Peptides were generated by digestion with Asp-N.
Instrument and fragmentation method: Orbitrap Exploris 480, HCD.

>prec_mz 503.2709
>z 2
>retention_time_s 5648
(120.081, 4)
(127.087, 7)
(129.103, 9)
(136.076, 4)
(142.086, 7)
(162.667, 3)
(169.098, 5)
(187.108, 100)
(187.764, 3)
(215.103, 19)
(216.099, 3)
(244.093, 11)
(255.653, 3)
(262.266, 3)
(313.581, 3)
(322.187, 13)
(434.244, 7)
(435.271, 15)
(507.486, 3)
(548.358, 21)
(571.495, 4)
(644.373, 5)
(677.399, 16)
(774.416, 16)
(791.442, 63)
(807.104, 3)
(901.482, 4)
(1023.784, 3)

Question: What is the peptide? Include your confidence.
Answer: DVNELLRF - confident

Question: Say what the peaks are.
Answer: 120.081 (immonium F), 187.108 (a2), 215.103 (b2), 216.099 (internal NE-CO), 244.093 (internal NE), 322.187 (y2), 435.271 (y3), 548.358 (y4), 677.399 (y5), 774.416 (y6-NH3), 791.442 (y6)

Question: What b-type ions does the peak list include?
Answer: b2.

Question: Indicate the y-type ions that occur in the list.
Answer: y2, y3, y4, y5 and y6.

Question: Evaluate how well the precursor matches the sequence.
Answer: With a calculated m/z of 503.2718, the error comes to -1.8 ppm.